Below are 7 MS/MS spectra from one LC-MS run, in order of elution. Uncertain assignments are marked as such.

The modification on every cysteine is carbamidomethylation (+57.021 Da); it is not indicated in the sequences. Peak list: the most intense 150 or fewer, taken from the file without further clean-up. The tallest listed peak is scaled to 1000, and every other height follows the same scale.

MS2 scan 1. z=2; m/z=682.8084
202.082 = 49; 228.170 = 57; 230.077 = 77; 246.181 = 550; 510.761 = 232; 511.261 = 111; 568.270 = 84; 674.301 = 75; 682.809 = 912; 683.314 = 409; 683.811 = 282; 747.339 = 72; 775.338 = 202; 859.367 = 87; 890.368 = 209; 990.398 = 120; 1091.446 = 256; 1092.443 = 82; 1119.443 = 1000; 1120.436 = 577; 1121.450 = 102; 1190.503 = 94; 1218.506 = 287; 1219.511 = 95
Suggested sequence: no confident match

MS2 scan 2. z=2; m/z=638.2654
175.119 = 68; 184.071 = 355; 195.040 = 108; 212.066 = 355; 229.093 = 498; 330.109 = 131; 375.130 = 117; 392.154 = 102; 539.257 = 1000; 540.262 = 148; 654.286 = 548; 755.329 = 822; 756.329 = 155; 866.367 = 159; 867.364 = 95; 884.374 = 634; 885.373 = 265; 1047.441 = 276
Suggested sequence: NNYETN[+0.9840]SNYR
Assignment confidence: 98%
Elemental formula: C52H74N16O22
Peak identities: y1+ (175.119) | b2-NH3+ (212.066) | b2+ (229.093) | b3-NH3+ (375.130) | b3+ (392.154) | y4+ (539.257) | y4+ 13C (540.262) | y5+ (654.286) | y6+ (755.329) | y6+ 13C (756.329) | y7-H2O+ (866.367) | y7-H2O+ 13C (867.364) | y7+ (884.374) | y7+ 13C (885.373) | y8+ (1047.441)

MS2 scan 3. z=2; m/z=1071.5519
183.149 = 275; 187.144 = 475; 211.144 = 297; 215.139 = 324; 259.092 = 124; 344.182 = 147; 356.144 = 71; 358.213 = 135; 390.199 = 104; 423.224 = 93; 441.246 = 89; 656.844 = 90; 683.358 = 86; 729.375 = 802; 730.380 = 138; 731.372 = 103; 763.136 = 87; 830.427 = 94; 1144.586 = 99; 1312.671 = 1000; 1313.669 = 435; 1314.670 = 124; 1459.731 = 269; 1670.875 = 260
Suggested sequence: none found

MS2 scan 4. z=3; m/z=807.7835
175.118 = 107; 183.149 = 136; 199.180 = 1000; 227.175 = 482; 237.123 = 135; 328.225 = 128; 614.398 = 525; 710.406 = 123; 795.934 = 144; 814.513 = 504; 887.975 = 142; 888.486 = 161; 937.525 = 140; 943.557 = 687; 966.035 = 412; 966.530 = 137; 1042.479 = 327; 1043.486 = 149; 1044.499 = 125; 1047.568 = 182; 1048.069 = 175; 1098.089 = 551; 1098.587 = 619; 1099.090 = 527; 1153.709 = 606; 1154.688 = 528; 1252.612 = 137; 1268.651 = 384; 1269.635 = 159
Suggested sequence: LITYGVLAGDKDPIESIGLIGVR plus a sodium ion in place of a proton (+21.982 Da), site not determined
Assignment confidence: 90%
Peak identities: y1+ (175.118) | a2+ (199.180) | b2+ (227.175) | b3+ (328.225) | y6+ (614.398) | y15++ (795.934) | y8+ (814.513) | y17++ (887.975) | y18++ (937.525) | y9+ (943.557) | y19++ (966.035) | y19++ 13C (966.530) | y20++ (1047.568) | y20++ 13C (1048.069) | y21++ (1098.089) | y21++ 13C (1098.587) | y21++ 13C2 (1099.090) | y11+ (1153.709) | b12+ (1268.651)

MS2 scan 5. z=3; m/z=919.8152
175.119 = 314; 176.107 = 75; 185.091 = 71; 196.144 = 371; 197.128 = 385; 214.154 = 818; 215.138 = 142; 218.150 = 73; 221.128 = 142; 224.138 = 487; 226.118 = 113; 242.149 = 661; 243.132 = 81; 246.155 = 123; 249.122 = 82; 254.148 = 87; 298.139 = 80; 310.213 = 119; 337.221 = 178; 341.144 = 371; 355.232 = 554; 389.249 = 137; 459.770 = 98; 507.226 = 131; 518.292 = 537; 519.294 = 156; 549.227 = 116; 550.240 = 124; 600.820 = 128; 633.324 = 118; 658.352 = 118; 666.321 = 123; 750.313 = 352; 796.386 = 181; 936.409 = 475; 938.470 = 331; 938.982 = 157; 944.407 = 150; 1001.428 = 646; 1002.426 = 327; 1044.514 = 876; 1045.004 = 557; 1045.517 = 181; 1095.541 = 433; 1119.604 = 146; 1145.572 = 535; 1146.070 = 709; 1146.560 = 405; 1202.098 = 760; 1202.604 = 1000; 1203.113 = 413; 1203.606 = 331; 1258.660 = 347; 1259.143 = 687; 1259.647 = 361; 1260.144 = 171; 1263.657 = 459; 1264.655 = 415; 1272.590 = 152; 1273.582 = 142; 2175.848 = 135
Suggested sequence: QLILTTPDLSNYISGPILYDETIR with a sodium ion in place of a proton (+21.982 Da) (unlocalised)
Assignment confidence: 40%
Other possibilities: another sequence or form, probability 60%
Peak identities: y1+ (175.119) | internal LT-H2O (197.128) | a2+ (214.154) | internal LT (215.138) | b2-H2O+ (224.138) | b2+ (242.149) | b3-H2O+ (337.221) | b3+ (355.232) | y3+ (389.249) | y4+ (518.292) | y4+ 13C (519.294) | internal PD[+21.9819]LSN (549.227) | y5+ (633.324) | y6+ (796.386) | y18++ (1044.514) | y9+ (1119.604) | y20++ (1145.572) | y20++ 13C (1146.070) | y21++ (1202.098) | y21++ 13C (1202.604) | y21++ 13C2 (1203.113) | y21++ 13C3 (1203.606) | y22++ (1258.660) | y11+ (1263.657) | y11+ 13C (1264.655)

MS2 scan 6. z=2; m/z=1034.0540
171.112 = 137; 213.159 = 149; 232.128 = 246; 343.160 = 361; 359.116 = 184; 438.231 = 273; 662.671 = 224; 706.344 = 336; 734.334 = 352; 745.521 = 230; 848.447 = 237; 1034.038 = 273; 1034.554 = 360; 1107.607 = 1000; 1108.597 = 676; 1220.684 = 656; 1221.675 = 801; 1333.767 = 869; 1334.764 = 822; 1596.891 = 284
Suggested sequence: LGGDEYVLLAEKDILAIVN with a sodium ion in place of a proton (+21.982 Da) (unlocalised)
Assignment confidence: 40%
Other possibilities: another sequence or form, probability 60%
Peak identities: b2+ (171.112) | internal VL (213.159) | y2+ (232.128) | b4+ (343.160) | b7+ (734.334) | y10+ (1107.607) | y11+ (1220.684) | y12+ (1333.767) | y12+ 13C (1334.764)

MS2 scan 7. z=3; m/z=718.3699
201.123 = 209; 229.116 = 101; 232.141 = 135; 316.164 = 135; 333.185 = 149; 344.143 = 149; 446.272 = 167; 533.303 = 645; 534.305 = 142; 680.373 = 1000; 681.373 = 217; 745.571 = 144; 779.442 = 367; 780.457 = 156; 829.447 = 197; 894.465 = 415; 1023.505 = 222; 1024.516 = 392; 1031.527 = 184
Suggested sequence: no reliable match

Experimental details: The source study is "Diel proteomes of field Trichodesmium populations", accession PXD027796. Hand-picked colonies rinsed in filtered seawater, collected on 0.2 µm filters and flash frozen; SDS protein extraction, tube-gel trypsin digestion; 4 h C18 nanoLC gradient on a Q Exactive HF, MS1 m/z 380-1280, data-dependent acquisition. Experimental condition: organism: Trichodesmium; material: colonies of mixed morphology; setting: open ocean surface, subtropical Atlantic; extract: SDS protein extract, tryptic digest. The protease here was trypsin. The peptides were measured on Q Exactive HF.